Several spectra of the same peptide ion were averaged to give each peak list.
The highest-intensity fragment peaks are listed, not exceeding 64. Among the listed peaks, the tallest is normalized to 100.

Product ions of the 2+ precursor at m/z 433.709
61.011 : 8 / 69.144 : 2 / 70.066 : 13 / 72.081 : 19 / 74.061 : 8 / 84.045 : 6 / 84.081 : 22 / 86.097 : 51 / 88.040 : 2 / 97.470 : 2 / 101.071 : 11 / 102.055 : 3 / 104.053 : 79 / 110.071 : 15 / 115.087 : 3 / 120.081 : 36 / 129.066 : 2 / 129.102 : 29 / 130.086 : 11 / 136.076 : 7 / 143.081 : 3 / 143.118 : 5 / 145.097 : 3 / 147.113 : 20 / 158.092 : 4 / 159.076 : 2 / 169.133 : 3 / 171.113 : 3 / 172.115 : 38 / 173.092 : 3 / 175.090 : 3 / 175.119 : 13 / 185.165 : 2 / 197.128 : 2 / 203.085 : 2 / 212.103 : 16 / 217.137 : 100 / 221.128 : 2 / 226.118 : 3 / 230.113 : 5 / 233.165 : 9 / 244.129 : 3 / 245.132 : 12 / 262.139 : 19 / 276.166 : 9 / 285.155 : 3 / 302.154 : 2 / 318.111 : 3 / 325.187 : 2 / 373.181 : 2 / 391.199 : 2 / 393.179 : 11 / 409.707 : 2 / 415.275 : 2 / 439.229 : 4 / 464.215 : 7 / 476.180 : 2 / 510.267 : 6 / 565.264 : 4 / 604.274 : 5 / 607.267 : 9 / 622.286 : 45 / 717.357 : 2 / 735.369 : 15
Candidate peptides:
1. MLGTAMDK: 99%
Modified residues: none
Monoisotopic mass: 865.4038 Da
Share of listed intensity explained: 66%
From protein: Cytochrome c-552 (nrfA, P0ABK9)
Location: 401-408
Taxon: Escherichia coli
Order taken from the database: none
Labelled peaks:
- a2, 217.14
- immonium M, 104.05
- immonium L/I, 86.10
- y6, 622.29
- y1-18, 129.10
- immonium K-17, 84.08
- y1, 147.11
- y2, 262.14
- internal GTA-18, 212.10
- y7, 735.37
- b2, 245.13
- y1-17, 130.09
- y3, 393.18
- immonium T, 74.06
- y4, 464.22
- y6-18, 604.27
- internal GTA, 230.11
- internal LG-28, 143.12
- y5, 565.26
- internal AMD, 318.11
- internal AM-28, 175.09
- internal LG, 171.11
- internal TA, 173.09
- internal TA-28, 145.10
- y2-18, 244.13
- internal GT, 159.08
- internal AM, 203.09
- immonium D, 88.04
- y7-18, 717.36
- b3, 302.15

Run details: The analysed material came from Escherichia coli. Method used for fragmentation: HCD.